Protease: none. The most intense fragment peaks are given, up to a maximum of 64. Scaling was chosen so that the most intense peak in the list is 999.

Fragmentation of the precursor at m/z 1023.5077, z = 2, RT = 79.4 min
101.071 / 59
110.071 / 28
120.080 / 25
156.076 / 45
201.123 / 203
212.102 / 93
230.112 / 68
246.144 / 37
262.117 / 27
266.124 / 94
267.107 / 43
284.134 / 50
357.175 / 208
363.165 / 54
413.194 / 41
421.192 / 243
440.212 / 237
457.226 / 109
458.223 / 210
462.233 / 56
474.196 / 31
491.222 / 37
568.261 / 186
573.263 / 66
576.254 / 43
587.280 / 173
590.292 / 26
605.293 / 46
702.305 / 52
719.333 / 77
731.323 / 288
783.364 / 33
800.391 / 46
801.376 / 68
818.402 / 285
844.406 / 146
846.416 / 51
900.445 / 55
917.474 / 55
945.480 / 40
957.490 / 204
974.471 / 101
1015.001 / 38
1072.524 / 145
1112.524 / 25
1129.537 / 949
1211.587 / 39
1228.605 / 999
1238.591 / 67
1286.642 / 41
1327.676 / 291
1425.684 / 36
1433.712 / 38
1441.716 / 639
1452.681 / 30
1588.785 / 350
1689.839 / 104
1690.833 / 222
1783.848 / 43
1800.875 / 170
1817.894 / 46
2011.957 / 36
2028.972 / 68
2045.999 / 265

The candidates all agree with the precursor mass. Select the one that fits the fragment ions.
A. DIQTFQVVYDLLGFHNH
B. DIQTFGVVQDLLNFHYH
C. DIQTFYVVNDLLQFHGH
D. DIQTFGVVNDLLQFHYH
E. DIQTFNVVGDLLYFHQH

E = DIQTFNVVGDLLYFHQH. Matched b and y ions by option: 8 for A, 8 for B, 10 for C, 12 for D and 21 for E.

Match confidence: 0.99
Assigned peaks:
mz,ion
101.071,immonium Q
110.071,immonium H
120.080,immonium F
156.076,y1
201.123,a2
212.102,internal QT-H2O
230.112,internal QT
262.117,internal FN
266.124,y2-H2O
267.107,y2-NH3
284.134,y2
357.175,b3
363.165,internal TFN
413.194,internal FHQ
421.192,y3
440.212,b4-H2O
458.223,b4
462.233,internal TFNV
491.222,internal QTFN
568.261,y4
576.254,internal YFHQ
587.280,b5-H2O
605.293,b5
702.305,b6-NH3
719.333,b6
731.323,y5
800.391,b7-H2O
801.376,b7-NH3
818.402,b7
844.406,y6
900.445,b8-NH3
917.474,b8
957.490,y7
1072.524,y8
1129.537,y9
1211.587,y10-NH3
1228.605,y10
1327.676,y11
1441.716,y12
1588.785,y13
1689.839,y14
1800.875,y15-NH3
1817.894,y15
2045.999,prec